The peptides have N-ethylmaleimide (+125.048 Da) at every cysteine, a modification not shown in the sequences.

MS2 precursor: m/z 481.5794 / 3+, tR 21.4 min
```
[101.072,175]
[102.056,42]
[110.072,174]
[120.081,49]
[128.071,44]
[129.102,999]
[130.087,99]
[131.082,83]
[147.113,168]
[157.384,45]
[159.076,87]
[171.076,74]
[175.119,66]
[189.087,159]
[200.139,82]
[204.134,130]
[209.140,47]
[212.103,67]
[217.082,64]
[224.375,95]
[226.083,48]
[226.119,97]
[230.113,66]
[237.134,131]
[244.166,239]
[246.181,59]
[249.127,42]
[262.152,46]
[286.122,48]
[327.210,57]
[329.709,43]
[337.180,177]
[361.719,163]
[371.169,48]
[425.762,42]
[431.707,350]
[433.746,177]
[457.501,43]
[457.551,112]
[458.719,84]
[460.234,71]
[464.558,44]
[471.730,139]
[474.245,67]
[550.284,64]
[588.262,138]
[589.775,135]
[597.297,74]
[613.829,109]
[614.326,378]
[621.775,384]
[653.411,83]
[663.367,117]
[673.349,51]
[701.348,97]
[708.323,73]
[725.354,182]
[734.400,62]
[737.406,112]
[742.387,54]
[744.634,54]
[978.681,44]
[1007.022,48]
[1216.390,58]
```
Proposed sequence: SEKENLQNQQPK (confident)
Mods: none
Elemental formula: C59H99N19O23
Theoretical neutral mass: 1441.7161 Da
Precursor mass error: +0.2 ppm
Backbone bonds with an ion: 6 of 11
Protein match: Probable DNA mismatch repair protein Msh6 (Msh6, Q9VUM0)
Precursor neutral mass: 1441.716 Da
Peak annotations:
y1-H2O 129.10
y5 614.33
y2 244.17
y6-NH3 725.35
imm Q 101.07
y1 147.11
a2 189.09
b5 588.26
y10(2+) 613.83
y1-NH3 130.09
b6 701.35
y5-NH3 597.30
b2 217.08
y6 742.39
a6 673.35
b5-NH3(2+) 286.12
internal QNQ 371.17
imm E 102.06

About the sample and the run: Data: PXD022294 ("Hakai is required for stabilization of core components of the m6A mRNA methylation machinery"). Organism(s): Drosophila melanogaster. Conditions of this sample: strain: S2R+; material: cells; genotype: control knockdown (lacZ dsRNA). Digestion was done with trypsin. Setup: Q Exactive Plus, HCD.